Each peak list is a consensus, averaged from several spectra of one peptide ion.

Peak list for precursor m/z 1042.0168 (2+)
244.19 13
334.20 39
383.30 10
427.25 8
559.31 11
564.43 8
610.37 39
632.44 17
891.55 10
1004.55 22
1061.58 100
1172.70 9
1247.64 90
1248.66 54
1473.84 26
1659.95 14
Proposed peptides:
- YLM[+15.9949]GEILSVGADVSEVEAGK | fairly confident, 90%
PTMs: oxidation on M3
Chemical formula: C90H147N21O33S
Calculated mass: 2082.0191 Da
Explained intensity: 77%
What each peak is: [(610.37, "b5"), (632.44, "y6"), (1004.55, "y10 or b9-H2O"), (1061.58, "y11"), (1247.64, "y13"), (1248.66, "y13 iso1"), (1473.84, "y15"), (1659.95, "y17")]

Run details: The sample derives from Zea mays. The fragments were produced by HCD. Fragment m/z values are accurate only to about 0.5.